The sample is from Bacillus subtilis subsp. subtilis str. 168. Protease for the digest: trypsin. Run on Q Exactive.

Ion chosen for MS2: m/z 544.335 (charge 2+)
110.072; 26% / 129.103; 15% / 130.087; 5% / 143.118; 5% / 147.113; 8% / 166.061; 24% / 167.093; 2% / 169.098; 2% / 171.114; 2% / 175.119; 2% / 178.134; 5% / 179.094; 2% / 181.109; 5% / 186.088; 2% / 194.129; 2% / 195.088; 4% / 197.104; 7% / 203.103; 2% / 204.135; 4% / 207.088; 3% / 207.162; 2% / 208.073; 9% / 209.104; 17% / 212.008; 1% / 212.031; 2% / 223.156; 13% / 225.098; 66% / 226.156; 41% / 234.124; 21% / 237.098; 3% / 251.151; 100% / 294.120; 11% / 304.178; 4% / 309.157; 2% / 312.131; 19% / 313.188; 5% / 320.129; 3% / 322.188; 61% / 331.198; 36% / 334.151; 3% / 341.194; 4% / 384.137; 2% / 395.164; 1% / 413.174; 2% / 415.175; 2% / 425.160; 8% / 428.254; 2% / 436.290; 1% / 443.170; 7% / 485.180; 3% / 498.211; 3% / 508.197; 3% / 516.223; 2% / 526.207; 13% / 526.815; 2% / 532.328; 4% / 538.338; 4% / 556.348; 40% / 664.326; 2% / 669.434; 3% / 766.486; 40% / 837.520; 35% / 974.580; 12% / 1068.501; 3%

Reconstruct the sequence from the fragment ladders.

Precursor (2+) at m/z 544.335: neutral mass 1086.655 Da.

Reading the y ions from the C-terminus, with water plus a proton (19.018) as the start:
y1 147.113: +128.095 = K
y3 331.198: +184.085 = a gap, perhaps P + S
y5 556.348: +225.150 = a gap, perhaps K + P
y6 669.434: +113.086 = L/I
y7 766.486: +97.052 = P
y8 837.520: +71.034 = A
y9 974.580: +137.060 = H
From: last y ion; to: whole peptide (MH+); difference: 113.08 = L/I

Beginning at a proton (1.007), read the b ions from the N-terminus:
b2 251.151: +250.144 = a gap, perhaps H + L/I
b3 322.188: +71.037 = A
b5 532.328: +210.140 = a gap, perhaps L/I + P

Reading, N- to C-terminus: LHAPL{225.150}{184.085}K (unresolved stretches are given as masses). Leu and Ile weigh the same, so both are written L.

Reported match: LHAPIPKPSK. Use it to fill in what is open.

The gap of 225.150 is PK, calculated 225.148.
The gap of 184.085 is PS, calculated 184.085.
The peptide's calculated mass is 1086.655 Da.

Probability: 99%
Annotated peaks:
- H immonium, 110.072
- y1-H2O, 129.103
- y1-NH3, 130.087
- y1, 147.113
- int. AP, 169.098
- int. HA-CO, 181.109
- int. HA, 209.104
- a2, 223.156
- int. PK, 226.156
- b2, 251.151
- b3-H2O, 304.178
- y3-H2O, 313.188
- b3, 322.188
- y3, 331.198
- int. PIPK, 436.290
- b5, 532.328
- y5-H2O, 538.338
- y5, 556.348
- y6, 669.434
- y7, 766.486
- y8, 837.520
- y9, 974.580